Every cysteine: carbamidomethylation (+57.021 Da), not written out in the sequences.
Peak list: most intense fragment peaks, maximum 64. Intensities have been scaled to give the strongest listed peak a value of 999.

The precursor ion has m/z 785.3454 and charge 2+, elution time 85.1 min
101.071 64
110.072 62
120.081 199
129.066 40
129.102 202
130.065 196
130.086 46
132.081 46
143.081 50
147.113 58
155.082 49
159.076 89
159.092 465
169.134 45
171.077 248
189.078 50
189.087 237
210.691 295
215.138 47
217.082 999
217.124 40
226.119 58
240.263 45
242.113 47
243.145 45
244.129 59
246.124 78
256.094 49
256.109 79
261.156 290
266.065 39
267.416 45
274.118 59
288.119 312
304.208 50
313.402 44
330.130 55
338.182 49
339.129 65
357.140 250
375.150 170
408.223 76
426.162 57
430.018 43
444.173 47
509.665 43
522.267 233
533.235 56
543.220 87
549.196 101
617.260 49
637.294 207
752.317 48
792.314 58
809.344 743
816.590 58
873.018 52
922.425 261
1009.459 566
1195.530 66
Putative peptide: TDASWSIGDDNFNK, probability 99%
Modified residues: none; Chemical formula: C67H96N18O26; Calculated mass: 1568.6743 Da; Mass error: +1.2 ppm; Intensity explained: 72%; Cleavages seen: 12 of 13; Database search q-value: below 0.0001; Protein: Collagen alpha-1(XII) chain (COL12A1, Q99715); Taxon: Homo sapiens
Fragment ions:
101.071 64 none
110.072 62 none
120.081 199 immonium F
129.066 40 none
129.102 202 y1-H2O
130.065 196 none
130.086 46 y1-NH3
132.081 46 none
143.081 50 none
147.113 58 y1
155.082 49 none
159.076 89 int AS
159.092 465 immonium W
169.134 45 none
171.077 248 none
189.078 50 none
189.087 237 a2
210.691 295 none
215.138 47 none
217.082 999 b2
217.124 40 none
226.119 58 none
240.263 45 none
242.113 47 none
243.145 45 y2-H2O
244.129 59 y2-NH3
246.124 78 int SW-CO
256.094 49 none
256.109 79 int SW-H2O
261.156 290 y2
266.065 39 none
267.416 45 none
274.118 59 int SW
288.119 312 b3
304.208 50 none
313.402 44 none
330.130 55 none
338.182 49 none
339.129 65 none
357.140 250 b4-H2O
375.150 170 b4
408.223 76 y3
426.162 57 none
430.018 43 none
444.173 47 none
509.665 43 none
522.267 233 y4
533.235 56 none
543.220 87 b5-H2O
549.196 101 none
617.260 49 none
637.294 207 y5
752.317 48 y6
792.314 58 y7-NH3
809.344 743 y7
816.590 58 none
873.018 52 none
922.425 261 y8
1009.459 566 y9
1195.530 66 y10

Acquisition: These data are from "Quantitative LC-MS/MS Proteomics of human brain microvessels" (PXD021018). Sample species: Homo sapiens. The proteins had been digested by trypsin. MS instrument: Q Exactive HF | fragmentation: HCD.